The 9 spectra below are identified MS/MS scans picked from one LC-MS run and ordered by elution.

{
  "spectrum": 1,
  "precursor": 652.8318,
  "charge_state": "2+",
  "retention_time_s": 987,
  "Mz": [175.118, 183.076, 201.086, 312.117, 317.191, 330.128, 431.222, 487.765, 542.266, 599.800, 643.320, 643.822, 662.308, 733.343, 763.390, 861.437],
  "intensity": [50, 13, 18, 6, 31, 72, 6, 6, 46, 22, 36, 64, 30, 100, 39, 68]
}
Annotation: 175.118 is y1, 317.191 is y3, 662.308 is y6, 733.343 is y7, 861.437 is y8, 431.222 is y8(2+), 487.765 is y9(2+), 201.086 is b2, 330.128 is b3, 183.076 is b2-18, 312.117 is b3-18, 643.320 is precursor-18(2+), 643.822 is precursor-18(2+) iso1
Peptide call: EAEIKAETDAAR as its M+1 isotope
Conf.: 99%
Runners-up: none found

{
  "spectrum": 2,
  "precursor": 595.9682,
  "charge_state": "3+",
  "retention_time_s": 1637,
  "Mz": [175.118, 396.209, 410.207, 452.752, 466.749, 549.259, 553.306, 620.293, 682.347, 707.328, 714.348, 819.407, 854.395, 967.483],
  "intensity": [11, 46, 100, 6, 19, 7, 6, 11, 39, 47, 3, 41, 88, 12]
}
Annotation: 175.118 is y1, 549.259 is y5, 620.293 is y6, 707.328 is y7, 854.395 is y8, 967.483 is y9, 553.306 is b5, 682.347 is b6, 819.407 is b7, 410.207 is b7(2+), 466.749 is b8(2+)
Peptide call: IRPGQ[+0.9840]EHIFSASTGQ[+0.9840]R
Conf.: 95%
Runners-up: none found

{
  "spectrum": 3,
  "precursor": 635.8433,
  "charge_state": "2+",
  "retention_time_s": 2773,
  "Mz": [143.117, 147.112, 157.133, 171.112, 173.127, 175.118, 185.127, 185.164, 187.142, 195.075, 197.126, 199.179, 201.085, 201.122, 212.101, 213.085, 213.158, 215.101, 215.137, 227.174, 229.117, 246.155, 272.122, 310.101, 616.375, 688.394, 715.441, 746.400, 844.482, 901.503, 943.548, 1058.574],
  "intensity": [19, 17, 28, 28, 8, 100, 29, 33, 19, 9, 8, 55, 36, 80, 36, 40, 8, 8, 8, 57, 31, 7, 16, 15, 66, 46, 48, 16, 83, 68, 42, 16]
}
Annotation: 175.118 is y1, 246.155 is y2, 616.375 is y6, 715.441 is y7, 844.482 is y8, 943.548 is y9, 1058.574 is y10, 212.101 is b2, 195.075 is b2-17, 310.101 is b3-17
Peptide call: NPDVEVSVALAR as its M+1 isotope
Conf.: 98%
Runners-up: none found

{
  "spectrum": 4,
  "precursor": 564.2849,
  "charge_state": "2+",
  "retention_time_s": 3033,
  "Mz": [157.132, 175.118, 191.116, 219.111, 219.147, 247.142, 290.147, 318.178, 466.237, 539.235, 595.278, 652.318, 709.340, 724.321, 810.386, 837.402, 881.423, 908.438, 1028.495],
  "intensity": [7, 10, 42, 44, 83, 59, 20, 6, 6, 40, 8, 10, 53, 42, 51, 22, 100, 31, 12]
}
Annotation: 175.118 is y1, 466.237 is y4, 595.278 is y5, 724.321 is y6, 837.402 is y7, 908.438 is y8, 219.111 is b2, 290.147 is b3, 191.116 is a2
Peptide call: AFAIEESFGR as its M+1 isotope
Conf.: 99%
Runners-up: none found

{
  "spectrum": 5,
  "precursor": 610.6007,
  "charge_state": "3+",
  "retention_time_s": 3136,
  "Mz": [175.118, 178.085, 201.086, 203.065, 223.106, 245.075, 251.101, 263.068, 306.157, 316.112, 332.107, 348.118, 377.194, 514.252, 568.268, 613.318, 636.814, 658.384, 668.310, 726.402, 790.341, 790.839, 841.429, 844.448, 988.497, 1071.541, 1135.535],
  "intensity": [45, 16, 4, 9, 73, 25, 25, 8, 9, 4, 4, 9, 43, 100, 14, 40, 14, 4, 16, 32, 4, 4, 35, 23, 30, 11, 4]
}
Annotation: 175.118 is y1, 306.157 is y2, 377.194 is y3, 514.252 is y4, 613.318 is y5, 726.402 is y6, 790.341 is y13(2+), 251.101 is b2, 348.118 is b3-18, 223.106 is a2, 201.086 is int. AE, 203.065 is int. SN[+0.9840], 316.112 is int. DAE, 790.839 is y13(2+) iso1
Peptide call: YSN[+0.9840]DAEM[+15.9949]FELVHAMR
Conf.: 90%
Runners-up: none found

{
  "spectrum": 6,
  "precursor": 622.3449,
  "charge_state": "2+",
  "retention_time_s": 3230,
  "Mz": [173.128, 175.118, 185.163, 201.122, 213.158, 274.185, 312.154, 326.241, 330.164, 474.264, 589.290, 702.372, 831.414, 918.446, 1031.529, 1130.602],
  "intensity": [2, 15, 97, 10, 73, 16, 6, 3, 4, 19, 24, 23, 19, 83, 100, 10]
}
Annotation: 175.118 is y1, 274.185 is y2, 474.264 is y4, 589.290 is y5, 702.372 is y6, 831.414 is y7, 918.446 is y8, 1031.529 is y9, 1130.602 is y10, 213.158 is b2, 326.241 is b3, 185.163 is a2, 173.128 is int. LS-28, 201.122 is int. LS, 312.154 is int. LSE-18, 330.164 is int. LSE
Peptide call: IVLSELDAEVR
Conf.: 99%
Runners-up: none found

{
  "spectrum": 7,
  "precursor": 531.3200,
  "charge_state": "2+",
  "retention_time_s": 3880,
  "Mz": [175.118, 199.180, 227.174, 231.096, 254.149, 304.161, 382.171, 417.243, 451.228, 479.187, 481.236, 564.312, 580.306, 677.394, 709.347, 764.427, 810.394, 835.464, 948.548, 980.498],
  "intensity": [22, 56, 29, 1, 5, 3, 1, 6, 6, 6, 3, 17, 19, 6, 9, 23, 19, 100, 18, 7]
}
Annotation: 175.118 is y1, 304.161 is y2, 451.228 is y3, 564.312 is y4, 677.394 is y5, 764.427 is y6, 835.464 is y7, 948.548 is y8, 227.174 is b2, 199.180 is a2
Peptide call: ILASILFER
Conf.: 99%
Runners-up: none found

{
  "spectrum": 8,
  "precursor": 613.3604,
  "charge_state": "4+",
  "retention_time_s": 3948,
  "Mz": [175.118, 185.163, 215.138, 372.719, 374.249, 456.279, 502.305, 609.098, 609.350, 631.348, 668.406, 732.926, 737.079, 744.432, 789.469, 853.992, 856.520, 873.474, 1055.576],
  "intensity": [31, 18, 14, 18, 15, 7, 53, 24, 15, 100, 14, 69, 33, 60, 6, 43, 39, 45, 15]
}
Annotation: 175.118 is y1, 374.249 is y3, 502.305 is y4, 631.348 is y5, 744.432 is y6, 372.719 is y6(2+), 873.474 is y7, 456.279 is b4
Peptide call: KLVDVWLRPLLEIEIEQAKR as its M+2 isotope
Conf.: 90%
Runners-up: none found

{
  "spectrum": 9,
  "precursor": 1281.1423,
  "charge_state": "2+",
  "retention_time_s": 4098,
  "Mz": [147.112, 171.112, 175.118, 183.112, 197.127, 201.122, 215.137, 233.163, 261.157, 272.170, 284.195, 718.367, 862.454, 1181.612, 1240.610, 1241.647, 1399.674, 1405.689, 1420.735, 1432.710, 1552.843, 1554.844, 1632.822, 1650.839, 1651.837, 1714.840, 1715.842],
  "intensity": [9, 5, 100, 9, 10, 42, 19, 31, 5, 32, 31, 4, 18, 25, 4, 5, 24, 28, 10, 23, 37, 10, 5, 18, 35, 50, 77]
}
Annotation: 147.112 is y1, 862.454 is y9, 1181.612 is y12, 1399.674 is y14, 1714.840 is y17, 171.112 is b2, 284.195 is b3, 718.367 is b7, 1650.839 is y17-64, 1651.837 is y17-64 iso1, 1715.842 is y17 iso1
Peptide call: GLIFDTAQPAFM[+15.9949]AGYVAASLSQTGK as its M+1 isotope
Conf.: 90%
Runners-up: none found

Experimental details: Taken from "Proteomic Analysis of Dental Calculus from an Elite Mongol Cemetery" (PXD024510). Shotgun palaeoproteomics of ancient human dental calculus from Mongol-era elite individuals in permafrost burials was used to detect dietary proteins, especially milk proteins from yak, horse, cattle and sheep/goat. Calculus from 11 adult individuals was analysed, one run per individual, with no experimental groups. Conditions of this sample: organism: Homo sapiens; material: dental calculus (archaeological); extract: SP3 protein extraction, trypsin digest. Cleavage enzyme: trypsin.